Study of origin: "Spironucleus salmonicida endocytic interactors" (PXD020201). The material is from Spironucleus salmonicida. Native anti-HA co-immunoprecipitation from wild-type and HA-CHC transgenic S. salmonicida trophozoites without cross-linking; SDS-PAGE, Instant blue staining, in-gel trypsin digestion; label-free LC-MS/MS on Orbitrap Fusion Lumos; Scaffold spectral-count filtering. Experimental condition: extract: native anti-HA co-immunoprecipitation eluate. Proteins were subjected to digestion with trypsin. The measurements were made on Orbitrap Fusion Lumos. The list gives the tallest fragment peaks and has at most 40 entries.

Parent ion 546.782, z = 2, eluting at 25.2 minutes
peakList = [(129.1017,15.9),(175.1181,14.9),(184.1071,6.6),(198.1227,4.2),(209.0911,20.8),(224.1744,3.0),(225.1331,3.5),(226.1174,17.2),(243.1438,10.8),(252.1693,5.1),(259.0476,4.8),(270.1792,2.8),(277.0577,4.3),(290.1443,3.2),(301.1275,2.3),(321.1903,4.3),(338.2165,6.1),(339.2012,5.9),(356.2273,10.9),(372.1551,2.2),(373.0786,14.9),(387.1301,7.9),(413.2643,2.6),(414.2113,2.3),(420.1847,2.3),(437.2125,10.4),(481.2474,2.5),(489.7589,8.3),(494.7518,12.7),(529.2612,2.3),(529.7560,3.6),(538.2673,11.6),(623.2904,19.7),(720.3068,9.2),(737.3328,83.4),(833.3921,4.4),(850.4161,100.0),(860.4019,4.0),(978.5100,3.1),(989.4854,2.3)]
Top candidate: NKLNWFDR (confidence 99%)
Intensity explained: 73%
Backbone bonds with an ion: 7 of 7
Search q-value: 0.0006
Source protein: Clathrin heavy chain (SS50377_14164, V6LQ88)
Species: Spironucleus salmonicida
Order taken from the database: none
Peak labels:
175.12,y1
225.13,b2-H2O
226.12,b2-NH3
243.14,b2
290.14,y2
301.13,int NW
338.22,b3-H2O
339.20,b3-NH3
356.23,b3
414.21,int LNW
420.18,y3-NH3
437.21,y3
481.25,y7-NH3^2
489.76,y7^2
538.27,p-NH3^2
623.29,y4
720.31,y5-NH3
737.33,y5
833.39,y6-NH3
850.42,y6
978.51,y7